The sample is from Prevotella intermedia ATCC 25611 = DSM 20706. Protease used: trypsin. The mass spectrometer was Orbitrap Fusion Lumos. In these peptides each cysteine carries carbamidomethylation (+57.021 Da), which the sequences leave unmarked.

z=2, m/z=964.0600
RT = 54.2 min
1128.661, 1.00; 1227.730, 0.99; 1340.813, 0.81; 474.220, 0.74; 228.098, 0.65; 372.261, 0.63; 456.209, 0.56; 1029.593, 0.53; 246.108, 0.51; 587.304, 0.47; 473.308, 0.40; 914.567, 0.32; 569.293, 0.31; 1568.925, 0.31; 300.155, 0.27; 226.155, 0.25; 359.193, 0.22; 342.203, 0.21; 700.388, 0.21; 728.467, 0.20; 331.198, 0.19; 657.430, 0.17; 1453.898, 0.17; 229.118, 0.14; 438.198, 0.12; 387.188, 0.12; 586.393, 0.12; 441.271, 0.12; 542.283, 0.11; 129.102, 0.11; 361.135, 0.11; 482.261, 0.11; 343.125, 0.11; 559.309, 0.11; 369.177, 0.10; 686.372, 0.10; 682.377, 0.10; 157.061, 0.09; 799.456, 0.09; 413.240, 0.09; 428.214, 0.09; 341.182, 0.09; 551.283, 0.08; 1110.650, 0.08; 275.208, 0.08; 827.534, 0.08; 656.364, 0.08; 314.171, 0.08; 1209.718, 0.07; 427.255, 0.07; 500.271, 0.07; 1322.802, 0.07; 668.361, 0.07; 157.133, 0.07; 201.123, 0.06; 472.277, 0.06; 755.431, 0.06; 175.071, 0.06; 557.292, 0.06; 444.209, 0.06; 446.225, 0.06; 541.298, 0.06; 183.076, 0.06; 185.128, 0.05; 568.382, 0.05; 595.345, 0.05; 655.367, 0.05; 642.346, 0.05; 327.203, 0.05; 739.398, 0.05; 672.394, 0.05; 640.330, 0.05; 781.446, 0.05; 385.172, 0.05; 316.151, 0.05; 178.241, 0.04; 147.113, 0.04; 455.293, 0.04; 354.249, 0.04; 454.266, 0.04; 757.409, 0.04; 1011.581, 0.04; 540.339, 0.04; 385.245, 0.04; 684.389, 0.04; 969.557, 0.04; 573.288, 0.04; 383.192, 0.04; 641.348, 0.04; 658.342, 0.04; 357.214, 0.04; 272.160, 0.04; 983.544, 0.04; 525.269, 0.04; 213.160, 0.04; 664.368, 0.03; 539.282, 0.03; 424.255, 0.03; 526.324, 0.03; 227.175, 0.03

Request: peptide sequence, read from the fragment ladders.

The precursor ion at m/z 964.0600 carries charge 2+, so its neutral mass is 1926.105 Da.

The y series is read from the C-terminus and starts from water plus a proton (19.018):
y1 147.113: +128.095 = K
y2 275.208: +128.095 = K
y3 372.261: +97.053 = P
y4 473.308: +101.047 = T
y5 586.393: +113.085 = L/I
y6 657.430: +71.037 = A
y7 728.467: +71.037 = A
y8 827.534: +99.067 = V
y9 914.567: +87.033 = S
y10 1029.593: +115.026 = D
y11 1128.661: +99.068 = V
y12 1227.730: +99.069 = V
y13 1340.813: +113.083 = L/I
y14 1453.898: +113.085 = L/I
y15 1568.925: +115.027 = D
From the final y ion to the full peptide (MH+): 358.19 = a gap, not read here

The b-ion series, read from the N-terminus, with a start of 1.007 (one proton):
b2 175.071: +174.064 = perhaps S + S
b3 246.108: +71.037 = A
b4 359.193: +113.085 = L/I
b5 474.220: +115.027 = D
b6 587.304: +113.084 = L/I
b7 700.388: +113.084 = L/I
b8 799.456: +99.068 = V

These steps get as far as {174.064}ALDLLVVDSVAALTPKK, leaving the gaps open. Leu and Ile weigh the same, so both are written L.

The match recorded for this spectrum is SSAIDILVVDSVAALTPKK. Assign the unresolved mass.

174.064: SS, 174.064 by calculation
Whole peptide: calculated 1926.104 Da, measured 1926.105.

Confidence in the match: 0.99
Labelled peaks: 147.113 = y1, 275.208 = y2, 372.261 = y3, 473.308 = y4, 586.393 = y5, 657.430 = y6, 728.467 = y7, 827.534 = y8, 914.567 = y9, 1029.593 = y10, 1128.661 = y11, 1227.730 = y12, 1340.813 = y13, 1453.898 = y14, 1568.925 = y15, 175.071 = b2, 246.108 = b3, 359.193 = b4, 474.220 = b5, 587.304 = b6, 700.388 = b7, 799.456 = b8, 129.102 = y1-H2O, 354.249 = y3-H2O, 455.293 = y4-H2O, 568.382 = y5-H2O, 1011.581 = y10-H2O, 1110.650 = y11-H2O, 1209.718 = y12-H2O, 1322.802 = y13-H2O, 157.061 = b2-H2O, 228.098 = b3-H2O, 341.182 = b4-H2O, 456.209 = b5-H2O, 569.293 = b6-H2O, 682.377 = b7-H2O, 781.446 = b8-H2O, 331.198 = a4, 446.225 = a5, 559.309 = a6, 672.394 = a7, 157.133 = int(AI-CO), 185.128 = int(AI), 201.123 = int(ID-CO), 213.160 = int(LV), 226.155 = int(PK), 227.175 = int(IL), 229.118 = int(ID), 272.160 = int(SAI), 300.155 = int(AID), 314.171 = int(VVD), 327.203 = int(TPK), 342.203 = int(IDI), 357.214 = int(AALT), 387.188 = int(SAID), 413.240 = int(AIDI), 427.255 = int(LVVD), 441.271 = int(DILV)